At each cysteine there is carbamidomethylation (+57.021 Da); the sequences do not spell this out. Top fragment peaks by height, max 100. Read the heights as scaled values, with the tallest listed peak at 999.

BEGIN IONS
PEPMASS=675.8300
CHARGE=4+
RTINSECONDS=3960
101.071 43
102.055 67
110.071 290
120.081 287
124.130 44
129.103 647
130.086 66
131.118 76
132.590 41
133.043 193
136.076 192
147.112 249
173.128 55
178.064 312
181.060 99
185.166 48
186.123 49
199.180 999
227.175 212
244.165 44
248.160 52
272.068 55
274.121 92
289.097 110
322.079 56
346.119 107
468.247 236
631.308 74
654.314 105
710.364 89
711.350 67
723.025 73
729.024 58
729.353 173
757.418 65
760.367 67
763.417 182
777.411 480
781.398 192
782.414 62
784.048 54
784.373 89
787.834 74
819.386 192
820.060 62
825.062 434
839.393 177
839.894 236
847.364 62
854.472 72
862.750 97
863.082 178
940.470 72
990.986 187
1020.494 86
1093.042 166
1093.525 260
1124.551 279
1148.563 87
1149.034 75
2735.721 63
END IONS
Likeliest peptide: IICQ[Deamidated]GFTGKQGTFHSQQALEYGTK
Conf.: moderate
Runners-up: IICQGFTGKQGTFHSQQALEYGTK via the M+1 peak [very weak]
Species: Homo sapiens
Measured neutral mass: 2699.291 Da
Peak labels, taking the likeliest candidate: 101.071: Q immonium, 102.055: E immonium, 110.071: H immonium, 120.081: F immonium, 129.103: y1-18, 130.086: y1-17, 133.043: C(cam) immonium, 136.076: Y immonium, 147.112: y1, 186.123: int(GK), 199.180: a2, 227.175: b2, 248.160: y2, 274.121: int(IC), 468.247: y4, 631.308: y11^2, 710.364: y6, 711.350: b13-18^2, 729.024: y20^3, 781.398: y7, 839.393: y15-17^2, 839.894: y15-17^2+i, 863.082: y23^3, 940.470: y17^2, 990.986: y18^2, 1020.494: y9-17, 1093.042: y20^2, 1124.551: y10, 1148.563: y21-18^2, 1149.034: y21-17^2

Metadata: Origin (species): Homo sapiens. The sample: material: peripheral blood mononuclear cells; treatment: inflammatory stimulation plus dexamethasone; extract: cytoplasmic proteins. The proteins had been digested by trypsin. Fragmentation method: HCD.